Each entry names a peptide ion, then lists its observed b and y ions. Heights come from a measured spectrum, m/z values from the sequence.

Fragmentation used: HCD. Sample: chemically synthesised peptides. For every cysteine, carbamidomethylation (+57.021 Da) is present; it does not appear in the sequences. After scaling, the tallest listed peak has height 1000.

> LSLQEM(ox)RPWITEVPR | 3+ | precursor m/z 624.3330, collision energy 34
#1 peak 175.119 I=151 y_1
#2 peak 201.123 I=455 b_2
#3 peak 272.172 I=182 y_2
#4 peak 371.240 I=379 y_3
#5 peak 499.277 I=45 y_8 2+
#6 peak 500.283 I=151 y_4
#7 peak 577.327 I=227 y_9 2+
#8 peak 579.292 I=45 b_9 2+
#9 peak 601.330 I=545 y_5
#10 peak 650.845 I=485 y_10 2+
#11 peak 714.414 I=167 y_6
#12 peak 715.366 I=849 y_11 2+
#13 peak 779.396 I=1000 y_12 2+
#14 peak 800.414 I=15 b_13 2+
#15 peak 835.938 I=591 y_13 2+
#16 peak 874.445 I=45 b_7
#17 peak 879.454 I=788 y_14 2+
#18 peak 900.494 I=61 y_7
#19 peak 997.547 I=333 y_8
#20 peak 1157.577 I=30 b_9

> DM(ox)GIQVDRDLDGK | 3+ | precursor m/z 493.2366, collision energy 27
#1 peak 147.113 I=20 y_1
#2 peak 204.134 I=250 y_2
#3 peak 263.070 I=130 b_2
#4 peak 319.161 I=20 y_3
#5 peak 320.091 I=50 b_3
#6 peak 352.190 I=20 y_6 2+
#7 peak 409.704 I=30 y_7 2+
#8 peak 432.245 I=30 y_4
#9 peak 433.175 I=20 b_4
#10 peak 459.238 I=80 y_8 2+
#11 peak 523.267 I=250 y_9 2+
#12 peak 579.809 I=130 y_10 2+
#13 peak 608.320 I=1000 y_11 2+
#14 peak 681.838 I=10 y_12 2+
#15 peak 703.373 I=10 y_6
#16 peak 818.400 I=10 y_7
#17 peak 917.469 I=20 y_8

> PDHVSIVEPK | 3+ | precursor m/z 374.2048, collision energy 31
#1 peak 147.113 I=250 y_1
#2 peak 175.577 I=30 b_3 2+
#3 peak 187.108 I=10 y_3 2+
#4 peak 213.087 I=10 b_2
#5 peak 244.166 I=1000 y_2
#6 peak 268.627 I=180 b_5 2+
#7 peak 325.169 I=20 b_6 2+
#8 peak 350.146 I=470 b_3
#9 peak 373.208 I=50 y_3
#10 peak 449.214 I=100 b_4
#11 peak 472.277 I=180 y_4
#12 peak 512.277 I=10 y_9 2+
#13 peak 536.246 I=180 b_5
#14 peak 585.361 I=60 y_5
#15 peak 649.330 I=70 b_6
#16 peak 672.393 I=90 y_6
#17 peak 748.399 I=20 b_7
#18 peak 771.461 I=20 y_7

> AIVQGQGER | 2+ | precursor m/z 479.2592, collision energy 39
#1 peak 175.119 I=350 y_1
#2 peak 185.128 I=650 b_2
#3 peak 284.197 I=40 b_3
#4 peak 304.162 I=20 y_2
#5 peak 361.183 I=140 y_3
#6 peak 489.242 I=70 y_4
#7 peak 546.263 I=1000 y_5
#8 peak 674.322 I=560 y_6
#9 peak 773.390 I=780 y_7

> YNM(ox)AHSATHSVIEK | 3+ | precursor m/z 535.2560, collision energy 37
#1 peak 147.113 I=1000 y_1
#2 peak 276.155 I=780 y_2
#3 peak 278.114 I=600 b_2
#4 peak 317.126 I=50 b_5 2+
#5 peak 356.703 I=320 y_6 2+
#6 peak 389.239 I=700 y_3
#7 peak 407.227 I=90 y_7 2+
#8 peak 425.149 I=240 b_3
#9 peak 442.745 I=60 y_8 2+
#10 peak 486.261 I=190 y_9 2+
#11 peak 488.308 I=280 y_4
#12 peak 496.186 I=40 b_4
#13 peak 515.214 I=320 b_9 2+
#14 peak 554.791 I=620 y_10 2+
#15 peak 558.730 I=590 b_10 2+
#16 peak 575.340 I=790 y_5
#17 peak 590.309 I=250 y_11 2+
#18 peak 608.264 I=90 b_11 2+
#19 peak 633.245 I=80 b_5
#20 peak 663.827 I=200 y_12 2+
#21 peak 664.806 I=40 b_12 2+
#22 peak 712.399 I=270 y_6
#23 peak 720.849 I=240 y_13 2+
#24 peak 813.446 I=210 y_7
#25 peak 884.484 I=200 y_8
#26 peak 892.362 I=110 b_8
#27 peak 971.516 I=530 y_9
#28 peak 1108.575 I=150 y_10
#29 peak 1179.612 I=70 y_11

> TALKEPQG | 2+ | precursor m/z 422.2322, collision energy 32
#1 peak 173.092 I=700 b_2
#2 peak 204.098 I=170 y_2
#3 peak 301.151 I=1000 y_3
#4 peak 414.271 I=50 b_4
#5 peak 430.193 I=60 y_4
#6 peak 543.314 I=230 b_5
#7 peak 558.288 I=170 y_5
#8 peak 640.366 I=70 b_6
#9 peak 671.372 I=310 y_6
#10 peak 742.409 I=70 y_7

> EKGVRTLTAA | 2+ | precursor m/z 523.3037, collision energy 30
#1 peak 161.092 I=360 y_2
#2 peak 258.145 I=50 b_2
#3 peak 262.140 I=120 y_3
#4 peak 315.166 I=50 b_3
#5 peak 392.737 I=40 b_7 2+
#6 peak 443.261 I=110 b_8 2+
#7 peak 458.782 I=250 y_9 2+
#8 peak 478.780 I=280 b_9 2+
#9 peak 632.373 I=90 y_6
#10 peak 671.383 I=30 b_6
#11 peak 731.441 I=50 y_7
#12 peak 784.468 I=140 b_7
#13 peak 788.462 I=1000 y_8
#14 peak 885.515 I=130 b_8
#15 peak 956.552 I=80 b_9

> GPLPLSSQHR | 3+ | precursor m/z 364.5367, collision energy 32
#1 peak 155.081 I=540 b_2
#2 peak 175.119 I=210 y_1
#3 peak 264.138 I=20 y_4 2+
#4 peak 268.166 I=40 b_3
#5 peak 307.654 I=50 y_5 2+
#6 peak 312.178 I=70 y_2
#7 peak 364.196 I=50 y_6 2+
#8 peak 412.722 I=210 y_7 2+
#9 peak 440.236 I=50 y_3
#10 peak 527.268 I=160 y_4
#11 peak 614.300 I=1000 y_5
#12 peak 727.385 I=490 y_6
#13 peak 824.437 I=50 y_7

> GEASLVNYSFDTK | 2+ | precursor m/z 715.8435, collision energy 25
#1 peak 147.113 I=30 y_1
#2 peak 187.071 I=340 b_2
#3 peak 248.160 I=130 y_2
#4 peak 258.108 I=230 b_3
#5 peak 345.140 I=150 b_4
#6 peak 363.187 I=80 y_3
#7 peak 458.225 I=140 b_5
#8 peak 487.235 I=10 y_8 2+
#9 peak 510.256 I=100 y_4
#10 peak 543.777 I=30 y_9 2+
#11 peak 557.293 I=90 b_6
#12 peak 587.293 I=40 y_10 2+
#13 peak 597.288 I=260 y_5
#14 peak 622.812 I=70 y_11 2+
#15 peak 671.336 I=20 b_7
#16 peak 760.351 I=260 y_6
#17 peak 834.399 I=30 b_8
#18 peak 874.394 I=900 y_7
#19 peak 973.463 I=1000 y_8
#20 peak 1086.547 I=290 y_9
#21 peak 1173.579 I=300 y_10
#22 peak 1183.527 I=20 b_11
#23 peak 1244.616 I=150 y_11

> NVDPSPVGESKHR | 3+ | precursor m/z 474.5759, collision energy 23
#1 peak 214.119 I=200 b_2
#2 peak 312.178 I=10 y_2
#3 peak 329.146 I=70 b_3
#4 peak 455.249 I=110 y_8 2+
#5 peak 498.765 I=40 y_9 2+
#6 peak 547.291 I=750 y_10 2+
#7 peak 604.805 I=1000 y_11 2+
#8 peak 654.339 I=20 y_12 2+
#9 peak 713.369 I=20 y_6
#10 peak 909.490 I=20 y_8

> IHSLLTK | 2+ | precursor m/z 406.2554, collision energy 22
#1 peak 147.113 I=110 y_1
#2 peak 248.160 I=70 y_2
#3 peak 251.150 I=400 b_2
#4 peak 338.182 I=30 b_3
#5 peak 349.713 I=1000 y_6 2+
#6 peak 361.245 I=20 y_3
#7 peak 451.266 I=30 b_4
#8 peak 474.329 I=20 y_4
#9 peak 561.361 I=630 y_5
#10 peak 564.350 I=50 b_5
#11 peak 665.398 I=40 b_6
#12 peak 698.420 I=150 y_6

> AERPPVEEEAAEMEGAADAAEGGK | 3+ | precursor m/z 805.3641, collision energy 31
#1 peak 147.113 I=80 y_1
#2 peak 201.087 I=310 b_2
#3 peak 204.134 I=80 y_2
#4 peak 261.156 I=390 y_3
#5 peak 325.685 I=10 b_6 2+
#6 peak 357.188 I=230 b_3
#7 peak 390.198 I=360 y_4
#8 peak 454.727 I=180 b_8 2+
#9 peak 461.235 I=270 y_5
#10 peak 519.249 I=420 b_9 2+
#11 peak 532.273 I=400 y_6
#12 peak 553.743 I=20 y_12 2+
#13 peak 554.767 I=660 b_10 2+
#14 peak 590.286 I=440 b_11 2+
#15 peak 647.299 I=370 y_7
#16 peak 650.362 I=220 b_6
#17 peak 654.807 I=380 b_12 2+
#18 peak 718.337 I=480 y_8
#19 peak 720.327 I=90 b_13 2+
#20 peak 779.405 I=260 b_7
#21 peak 784.849 I=70 b_14 2+
#22 peak 789.374 I=250 y_9
#23 peak 813.359 I=40 b_15 2+
#24 peak 846.395 I=1000 y_10
#25 peak 848.878 I=50 b_16 2+
#26 peak 884.396 I=20 b_17 2+
#27 peak 908.447 I=270 b_8
#28 peak 975.438 I=480 y_11
#29 peak 1037.490 I=340 b_9
#30 peak 1106.478 I=250 y_12
#31 peak 1107.503 I=130 y_22 2+
#32 peak 1108.527 I=350 b_10
#33 peak 1179.564 I=300 b_11
#34 peak 1235.521 I=100 y_13
#35 peak 1306.558 I=50 y_14
#36 peak 1308.607 I=410 b_12
#37 peak 1377.595 I=20 y_15
#38 peak 1439.647 I=50 b_13
#39 peak 1568.690 I=10 b_14

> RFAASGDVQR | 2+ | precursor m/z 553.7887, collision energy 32
#1 peak 175.119 I=340 y_1
#2 peak 303.178 I=30 y_2
#3 peak 304.177 I=20 b_2
#4 peak 353.169 I=20 b_7 2+
#5 peak 375.214 I=20 b_3
#6 peak 402.246 I=850 y_3
#7 peak 402.704 I=20 b_8 2+
#8 peak 446.251 I=30 b_4
#9 peak 533.283 I=50 b_5
#10 peak 574.294 I=30 y_5
#11 peak 590.305 I=30 b_6
#12 peak 661.326 I=50 y_6
#13 peak 705.331 I=1000 b_7
#14 peak 732.363 I=60 y_7
#15 peak 803.401 I=140 y_8
#16 peak 804.400 I=220 b_8
#17 peak 932.458 I=170 b_9
#18 peak 950.469 I=250 y_9

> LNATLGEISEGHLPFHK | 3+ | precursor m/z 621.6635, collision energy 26
#1 peak 147.113 I=30 y_1
#2 peak 228.134 I=450 b_2
#3 peak 284.172 I=30 y_2
#4 peak 299.171 I=150 b_3
#5 peak 400.219 I=130 b_4
#6 peak 513.303 I=30 b_5
#7 peak 526.270 I=60 y_9 2+
#8 peak 528.293 I=200 y_4
#9 peak 582.812 I=70 y_10 2+
#10 peak 641.377 I=30 y_5
#11 peak 647.333 I=60 y_11 2+
#12 peak 675.844 I=800 y_12 2+
#13 peak 732.386 I=760 y_13 2+
#14 peak 782.910 I=570 y_14 2+
#15 peak 818.428 I=1000 y_15 2+
#16 peak 835.457 I=50 y_7
#17 peak 875.450 I=340 y_16 2+
#18 peak 1051.532 I=120 y_9
#19 peak 1164.616 I=30 y_10
#20 peak 1222.606 I=20 b_12
#21 peak 1350.680 I=40 y_12